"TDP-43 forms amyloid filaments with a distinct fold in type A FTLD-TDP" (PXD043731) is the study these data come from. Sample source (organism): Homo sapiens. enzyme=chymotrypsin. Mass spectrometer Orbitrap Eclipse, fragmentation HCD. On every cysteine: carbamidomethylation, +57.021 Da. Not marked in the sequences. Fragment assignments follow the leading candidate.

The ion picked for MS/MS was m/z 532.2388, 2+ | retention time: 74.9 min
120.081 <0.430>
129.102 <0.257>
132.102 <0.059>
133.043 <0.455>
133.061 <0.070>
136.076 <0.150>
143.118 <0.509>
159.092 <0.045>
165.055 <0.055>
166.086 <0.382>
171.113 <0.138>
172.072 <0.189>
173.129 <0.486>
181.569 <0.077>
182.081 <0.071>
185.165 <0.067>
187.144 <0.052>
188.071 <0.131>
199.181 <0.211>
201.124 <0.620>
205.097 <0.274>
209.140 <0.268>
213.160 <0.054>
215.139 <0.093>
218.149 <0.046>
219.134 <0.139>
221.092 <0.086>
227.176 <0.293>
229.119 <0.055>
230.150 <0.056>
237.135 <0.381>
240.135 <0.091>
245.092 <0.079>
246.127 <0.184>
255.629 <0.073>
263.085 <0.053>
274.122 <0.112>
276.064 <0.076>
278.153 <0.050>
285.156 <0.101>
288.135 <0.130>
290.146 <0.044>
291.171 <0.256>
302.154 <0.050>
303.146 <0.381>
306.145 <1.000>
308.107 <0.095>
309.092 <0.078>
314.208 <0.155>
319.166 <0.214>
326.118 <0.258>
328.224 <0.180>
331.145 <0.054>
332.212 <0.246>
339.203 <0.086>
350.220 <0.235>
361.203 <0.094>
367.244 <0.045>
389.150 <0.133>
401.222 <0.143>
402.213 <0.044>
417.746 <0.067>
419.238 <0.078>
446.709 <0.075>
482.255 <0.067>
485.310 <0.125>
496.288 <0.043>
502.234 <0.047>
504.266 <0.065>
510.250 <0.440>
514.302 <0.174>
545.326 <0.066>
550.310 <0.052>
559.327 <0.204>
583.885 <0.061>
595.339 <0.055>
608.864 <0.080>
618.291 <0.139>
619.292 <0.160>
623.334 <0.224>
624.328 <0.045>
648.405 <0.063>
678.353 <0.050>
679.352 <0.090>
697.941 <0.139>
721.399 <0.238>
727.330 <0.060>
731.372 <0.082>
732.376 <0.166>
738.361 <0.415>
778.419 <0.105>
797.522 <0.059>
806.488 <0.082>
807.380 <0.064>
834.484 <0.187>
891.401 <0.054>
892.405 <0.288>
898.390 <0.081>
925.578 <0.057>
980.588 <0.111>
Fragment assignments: imm(C(cam)) at 133.043; b4 at 510.250; imm(F) at 120.081; b6 at 738.361; y1 at 166.086; b2 at 237.135; a2 at 209.140; y2 at 326.118; b3-18 at 332.212; b3 at 350.220; b5 at 623.334; int(CLD) at 389.150; y2-18 at 308.107; b7 at 898.390; b4(2+) at 255.629; a4 at 482.255; a5 at 595.339; int(ICLD) at 502.234
Rank 1: HVICLDCF (0.99)
Modified residues: only the fixed ones
Calculated mass: 1062.4627 Da
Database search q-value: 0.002
Protein: E3 ubiquitin-protein ligase parkin (PRKN, O60260)
Location: 257-264
Organism: Homo sapiens
Observed mass: 1062.463 Da
Cleavage: one end was not made by the enzyme
Residues whose order the peaks leave open: H1-V2